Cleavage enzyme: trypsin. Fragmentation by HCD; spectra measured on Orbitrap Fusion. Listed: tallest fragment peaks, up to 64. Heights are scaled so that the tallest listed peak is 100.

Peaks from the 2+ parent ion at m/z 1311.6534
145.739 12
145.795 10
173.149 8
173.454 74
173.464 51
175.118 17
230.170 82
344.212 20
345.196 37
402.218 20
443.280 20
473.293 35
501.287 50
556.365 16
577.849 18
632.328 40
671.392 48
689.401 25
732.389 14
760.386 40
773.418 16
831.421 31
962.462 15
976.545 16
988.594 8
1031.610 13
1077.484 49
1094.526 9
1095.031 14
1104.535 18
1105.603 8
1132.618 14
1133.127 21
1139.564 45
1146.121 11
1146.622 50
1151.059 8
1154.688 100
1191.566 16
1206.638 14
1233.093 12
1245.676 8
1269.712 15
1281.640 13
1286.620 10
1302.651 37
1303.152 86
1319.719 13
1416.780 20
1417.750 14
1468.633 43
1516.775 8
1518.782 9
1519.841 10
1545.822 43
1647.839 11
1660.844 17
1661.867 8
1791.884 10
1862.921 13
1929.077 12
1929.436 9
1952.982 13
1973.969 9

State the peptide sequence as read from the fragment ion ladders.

Precursor m/z 1311.6534, charge 2+, neutral mass 2621.292 Da.

y fragments, read from the C-terminus, starting with one water and one proton (19.018):
y1 175.118: +156.100 = R
y 1154.688: +979.570 = unidentified residues
y 1269.712: +115.024 = D
y 1416.780: +147.068 = F
y 1545.822: +129.042 = E
y 1660.844: +115.022 = D
y 1791.884: +131.040 = M
y 1862.921: +71.037 = A
Remaining mass between the last y ion and MH+: 759.38 = unidentified residues

With a proton (1.007) as the starting point, the b ladder from the N-terminus reads:
b1 345.196: +344.189 = D with the terminal +229.16
b2 402.218: +57.022 = G
b3 501.287: +99.069 = V
b4 632.328: +131.041 = M
b5 760.386: +128.058 = Q
b6 831.421: +71.035 = A
b7 962.462: +131.041 = M
b8 1077.484: +115.022 = D
b 1468.633: +391.149 = unidentified residues

Together the steps give [+229.1629]-DGVMQAMDEFD<gap 979.570>R, with each open stretch written as its mass.

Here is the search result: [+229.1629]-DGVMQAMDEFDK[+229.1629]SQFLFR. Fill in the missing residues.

- K[+229.1629]SQFLF: calculated 979.569, observed 979.570
The whole peptide comes to 2621.302 Da, against 2621.292 measured.

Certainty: 90%
Fragment annotation:
* 175.118 = y_1
* 1154.688 = y_7
* 1269.712 = y_8
* 1416.780 = y_9
* 1545.822 = y_10
* 773.418 = y_10(2+)
* 1660.844 = y_11
* 1791.884 = y_12
* 1862.921 = y_13
* 1139.564 = y_17(2+)
* 345.196 = b_1
* 402.218 = b_2
* 501.287 = b_3
* 632.328 = b_4
* 760.386 = b_5
* 831.421 = b_6
* 962.462 = b_7
* 1077.484 = b_8
* 1468.633 = b_11
* 1094.526 = b_15(2+)
* 1151.059 = b_16(2+)
* 1973.969 = y_14-NH3
* 473.293 = a_3
* 732.389 = a_5
* 1302.651 = p-H2O(2+)
* 1303.152 = p-NH3(2+)
* 230.170 = whole tag
* 1095.031 = b_15(2+) 13C